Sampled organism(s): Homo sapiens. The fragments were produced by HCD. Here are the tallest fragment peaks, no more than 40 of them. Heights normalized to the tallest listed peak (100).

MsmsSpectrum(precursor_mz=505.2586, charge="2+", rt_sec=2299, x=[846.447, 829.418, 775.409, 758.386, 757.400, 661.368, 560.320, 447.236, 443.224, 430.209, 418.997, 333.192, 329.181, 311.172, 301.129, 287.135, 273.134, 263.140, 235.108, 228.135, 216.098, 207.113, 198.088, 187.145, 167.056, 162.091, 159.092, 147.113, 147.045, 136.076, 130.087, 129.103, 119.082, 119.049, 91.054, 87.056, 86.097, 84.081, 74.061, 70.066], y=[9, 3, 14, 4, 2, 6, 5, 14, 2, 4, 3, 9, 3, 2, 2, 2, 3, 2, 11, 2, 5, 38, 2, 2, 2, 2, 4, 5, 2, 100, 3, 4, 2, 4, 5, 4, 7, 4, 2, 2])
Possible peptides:
  YANTINWK 0.99
Formula: C47H68N12O13; Calculated mass: 1008.5029 Da; Backbone bonds with an ion: 7 of 7; Protein match: Epidermal growth factor receptor (EGFR, P00533); Taxon: Homo sapiens; Observed mass: 1008.503 Da
What each peak is:
  74.061 Imm-T
  84.081 Imm-K-NH3
  86.097 Imm-L/I
  87.056 Imm-N
  129.103 y1-H2O
  130.087 y1-NH3
  136.076 Imm-Y
  147.113 y1
  159.092 Imm-W
  198.088 internal NT-H2O
  207.113 a2
  216.098 internal NT
  228.135 internal IN
  235.108 b2
  273.134 internal NW-CO
  287.135 internal ANT
  301.129 internal NW
  311.172 internal NTI-H2O
  329.181 internal NTI
  333.192 y2
  430.209 y3-NH3
  443.224 internal NTIN
  447.236 y3
  560.320 y4
  661.368 y5
  757.400 y6-H2O
  758.386 y6-NH3
  775.409 y6
  829.418 y7-NH3
  846.447 y7